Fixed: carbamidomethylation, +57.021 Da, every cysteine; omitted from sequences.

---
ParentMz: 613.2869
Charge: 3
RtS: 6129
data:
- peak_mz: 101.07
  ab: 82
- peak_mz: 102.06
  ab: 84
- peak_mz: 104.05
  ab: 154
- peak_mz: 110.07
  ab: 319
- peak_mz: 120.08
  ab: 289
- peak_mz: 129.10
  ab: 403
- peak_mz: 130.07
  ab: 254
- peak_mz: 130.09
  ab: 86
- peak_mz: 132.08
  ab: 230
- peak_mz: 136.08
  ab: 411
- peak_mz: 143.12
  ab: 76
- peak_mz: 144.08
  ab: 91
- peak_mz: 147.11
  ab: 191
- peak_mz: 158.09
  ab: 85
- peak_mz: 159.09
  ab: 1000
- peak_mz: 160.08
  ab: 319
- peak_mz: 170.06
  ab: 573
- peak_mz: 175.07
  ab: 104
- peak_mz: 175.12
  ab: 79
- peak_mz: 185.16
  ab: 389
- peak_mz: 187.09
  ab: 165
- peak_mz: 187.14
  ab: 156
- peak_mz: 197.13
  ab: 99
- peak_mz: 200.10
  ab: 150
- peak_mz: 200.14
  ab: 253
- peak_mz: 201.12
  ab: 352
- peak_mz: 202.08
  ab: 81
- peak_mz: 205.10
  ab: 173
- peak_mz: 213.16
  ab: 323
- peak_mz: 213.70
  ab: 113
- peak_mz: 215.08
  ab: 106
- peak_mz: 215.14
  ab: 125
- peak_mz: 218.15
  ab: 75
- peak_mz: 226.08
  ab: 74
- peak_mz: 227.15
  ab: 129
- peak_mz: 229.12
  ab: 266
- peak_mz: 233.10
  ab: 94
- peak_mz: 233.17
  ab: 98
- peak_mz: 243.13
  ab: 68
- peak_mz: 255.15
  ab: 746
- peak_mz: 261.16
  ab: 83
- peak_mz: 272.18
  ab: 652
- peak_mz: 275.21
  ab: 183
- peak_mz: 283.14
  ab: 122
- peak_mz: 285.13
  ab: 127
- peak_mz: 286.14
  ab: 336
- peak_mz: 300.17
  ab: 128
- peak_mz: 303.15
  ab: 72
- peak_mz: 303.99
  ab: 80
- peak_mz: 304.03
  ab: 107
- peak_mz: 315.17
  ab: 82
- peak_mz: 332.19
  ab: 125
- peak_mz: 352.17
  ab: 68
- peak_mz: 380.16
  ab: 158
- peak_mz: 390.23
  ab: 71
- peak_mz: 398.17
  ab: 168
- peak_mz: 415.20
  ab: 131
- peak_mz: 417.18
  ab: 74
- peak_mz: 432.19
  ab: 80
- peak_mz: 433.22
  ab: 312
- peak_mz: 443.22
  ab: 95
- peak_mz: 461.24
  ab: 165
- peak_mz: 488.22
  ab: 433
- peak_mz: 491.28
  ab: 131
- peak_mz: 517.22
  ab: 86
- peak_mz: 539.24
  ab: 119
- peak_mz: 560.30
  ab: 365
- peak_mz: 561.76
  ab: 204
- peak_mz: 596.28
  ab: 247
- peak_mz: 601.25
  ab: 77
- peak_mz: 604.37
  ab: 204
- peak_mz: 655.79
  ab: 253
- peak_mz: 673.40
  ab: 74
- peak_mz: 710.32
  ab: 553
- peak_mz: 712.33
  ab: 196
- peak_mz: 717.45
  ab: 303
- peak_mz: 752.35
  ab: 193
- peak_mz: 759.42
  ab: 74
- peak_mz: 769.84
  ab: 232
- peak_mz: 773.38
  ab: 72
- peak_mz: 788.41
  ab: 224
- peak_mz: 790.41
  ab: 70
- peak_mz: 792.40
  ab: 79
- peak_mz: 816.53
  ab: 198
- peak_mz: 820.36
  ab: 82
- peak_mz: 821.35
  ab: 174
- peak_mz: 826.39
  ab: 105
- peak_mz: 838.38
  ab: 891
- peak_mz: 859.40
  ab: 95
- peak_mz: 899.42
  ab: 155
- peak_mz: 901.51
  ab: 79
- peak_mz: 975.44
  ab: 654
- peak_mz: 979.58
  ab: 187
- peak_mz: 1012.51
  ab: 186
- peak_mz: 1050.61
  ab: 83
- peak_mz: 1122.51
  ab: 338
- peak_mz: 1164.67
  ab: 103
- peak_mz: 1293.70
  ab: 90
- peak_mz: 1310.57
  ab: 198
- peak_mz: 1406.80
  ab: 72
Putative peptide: WLDIGMFHQNYGGSGR
Assignment confidence: very high
Mods: none
Calculated monoisotopic mass: 1836.8366 Da
Share of listed intensity explained: 46%
Species: Helicobacter cinaedi
Neutral mass: 1836.839 Da
Order taken from the database: G5-M6, G12-G15
Peak labels:
| m/z | ion |
|---|---|
| 159.09 | imm. W |
| 838.38 | y(8) |
| 975.44 | y(9) |
| 272.18 | a(2) |
| 710.32 | y(7) |
| 488.22 | y(9)^2+ |
| 136.08 | imm. Y |
| 201.12 | int(LD-28) |
| 1122.51 | y(10) |
| 286.14 | int(DIG) |
| 110.07 | imm. H |
| 433.22 | y(5) |
| 120.08 | imm. F |
| 229.12 | int(LD) |
| 655.79 | y(12)^2+ |
| 596.28 | y(6) |
| 561.76 | y(10)^2+ |
| 1310.57 | y(12) |
| 712.33 | y(13)^2+ |
| 821.35 | y(8)-17 |
| 104.05 | imm. M |
| 415.20 | b(3) |
| 300.17 | b(2) |
| 285.13 | int(FH) |
| 826.39 | y(15)^2+ |
| 158.09 | y(1)-17 |
| 101.07 | imm. Q |
| 820.36 | y(8)-18 |
| 202.08 | int(GGS) |
| 175.12 | y(1) |
| 417.18 | int(DIGM) |
Further peaks fit a co-eluting peptide: MTAQLENAYVLLTDKK (3+, m/z 613.33): y(1) 147.11, b(2) 233.10, y(2) 275.21, y(3) 390.23, b(4) 432.19, y(4) 491.28, y(5) 604.37, y(6) 717.45, b(8) 859.40, y(8) 979.58, y(11) 1293.70

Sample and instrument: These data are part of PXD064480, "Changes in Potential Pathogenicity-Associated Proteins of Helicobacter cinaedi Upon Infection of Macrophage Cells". The sample was prepared from Helicobacter cinaedi CCUG 18818 = ATCC BAA-847. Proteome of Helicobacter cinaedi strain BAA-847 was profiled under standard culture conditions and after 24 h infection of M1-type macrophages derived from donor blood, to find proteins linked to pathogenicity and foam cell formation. The sample: strain: ATCC BAA-847. Protein digestion was performed with trypsin. The data come from Q Exactive HF.